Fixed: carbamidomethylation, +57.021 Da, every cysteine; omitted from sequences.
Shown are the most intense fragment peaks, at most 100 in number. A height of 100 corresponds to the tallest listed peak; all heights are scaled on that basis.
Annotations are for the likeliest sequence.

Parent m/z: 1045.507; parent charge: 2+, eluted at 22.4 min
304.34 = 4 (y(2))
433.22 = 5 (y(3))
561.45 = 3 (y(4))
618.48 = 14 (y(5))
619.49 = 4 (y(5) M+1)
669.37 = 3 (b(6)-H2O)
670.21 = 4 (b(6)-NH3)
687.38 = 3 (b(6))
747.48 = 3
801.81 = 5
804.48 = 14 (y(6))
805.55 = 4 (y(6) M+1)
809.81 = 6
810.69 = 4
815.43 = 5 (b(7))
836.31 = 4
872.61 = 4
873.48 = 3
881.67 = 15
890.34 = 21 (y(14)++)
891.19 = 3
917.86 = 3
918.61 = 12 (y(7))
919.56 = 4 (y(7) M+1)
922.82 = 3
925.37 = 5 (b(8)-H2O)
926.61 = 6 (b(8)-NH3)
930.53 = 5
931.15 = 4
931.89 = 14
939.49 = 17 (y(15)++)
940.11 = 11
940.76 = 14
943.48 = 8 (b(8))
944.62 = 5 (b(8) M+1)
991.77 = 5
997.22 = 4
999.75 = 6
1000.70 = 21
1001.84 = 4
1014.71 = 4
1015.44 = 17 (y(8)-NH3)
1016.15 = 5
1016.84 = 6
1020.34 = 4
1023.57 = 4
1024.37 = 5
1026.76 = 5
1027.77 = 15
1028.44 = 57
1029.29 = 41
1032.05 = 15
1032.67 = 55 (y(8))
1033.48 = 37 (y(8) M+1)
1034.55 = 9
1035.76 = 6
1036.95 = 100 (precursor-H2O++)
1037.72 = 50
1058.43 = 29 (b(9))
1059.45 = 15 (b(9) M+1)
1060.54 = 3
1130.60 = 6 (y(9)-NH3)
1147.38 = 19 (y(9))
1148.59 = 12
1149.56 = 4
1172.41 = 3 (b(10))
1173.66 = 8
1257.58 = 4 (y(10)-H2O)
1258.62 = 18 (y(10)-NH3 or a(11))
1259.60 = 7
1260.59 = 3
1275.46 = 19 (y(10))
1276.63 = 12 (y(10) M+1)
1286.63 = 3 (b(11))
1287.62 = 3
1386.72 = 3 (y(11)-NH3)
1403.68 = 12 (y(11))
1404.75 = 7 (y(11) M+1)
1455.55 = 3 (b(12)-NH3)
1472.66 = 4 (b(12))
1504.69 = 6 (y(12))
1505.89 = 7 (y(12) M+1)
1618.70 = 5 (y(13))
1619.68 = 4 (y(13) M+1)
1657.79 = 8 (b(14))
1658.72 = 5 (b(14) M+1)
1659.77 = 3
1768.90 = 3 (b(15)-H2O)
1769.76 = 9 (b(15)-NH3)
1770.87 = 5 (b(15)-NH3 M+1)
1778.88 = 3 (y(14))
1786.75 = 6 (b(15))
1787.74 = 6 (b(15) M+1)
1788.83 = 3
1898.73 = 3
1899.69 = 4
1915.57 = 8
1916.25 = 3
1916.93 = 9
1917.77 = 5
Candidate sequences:
1. VIVCNTKQDNNWGKEER, 99%
Elemental formula: C87H140N28O30S
Theoretical neutral mass: 2089.0011 Da
Intensity explained: 56%
Source protein: Galectin-3 (Lgals3, P16110)
Organism: Mus musculus

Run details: Sample origin: Mus musculus. Recorded for this sample: run type: fraction series; material: bone marrow-derived macrophage conditioned medium; medium: serum-free medium; time: 24 hours culture; extract: SDS-PAGE gel slices, in-gel trypsin digest. Proteins were cut into peptides with trypsin. Mass spectrometer: LTQ Orbitrap. Low-resolution MS/MS; allow 0.5 m/z on fragment masses.